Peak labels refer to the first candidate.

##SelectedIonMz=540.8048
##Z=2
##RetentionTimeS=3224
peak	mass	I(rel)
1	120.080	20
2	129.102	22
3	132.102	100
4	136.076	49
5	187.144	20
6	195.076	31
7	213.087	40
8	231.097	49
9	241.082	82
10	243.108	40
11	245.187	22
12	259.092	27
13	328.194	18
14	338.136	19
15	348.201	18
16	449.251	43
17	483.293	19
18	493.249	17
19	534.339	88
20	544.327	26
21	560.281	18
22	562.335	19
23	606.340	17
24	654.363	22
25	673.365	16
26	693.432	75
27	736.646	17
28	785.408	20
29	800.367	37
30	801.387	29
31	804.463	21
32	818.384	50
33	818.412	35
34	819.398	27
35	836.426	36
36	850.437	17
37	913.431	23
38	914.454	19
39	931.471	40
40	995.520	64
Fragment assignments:
ion	m/z
y1	132.102
y2	245.187
b4	493.249
b5	606.340
b7	836.426
b7-18	818.412
b7-17	819.398
Rank 1: QQHVIETLI
Reliability: firm, 98%
Calculated mass: 1079.5975 Da
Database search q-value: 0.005
Protein: T-complex protein 1 subunit epsilon (CCT5, P48643)
Residues: 503-511
Taxon: Homo sapiens
Residues whose order the peaks leave open: Q1-V4, E6-T7

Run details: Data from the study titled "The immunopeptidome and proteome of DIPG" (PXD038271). Organism(s): Homo sapiens. No protease digestion was performed before the peptides were measured.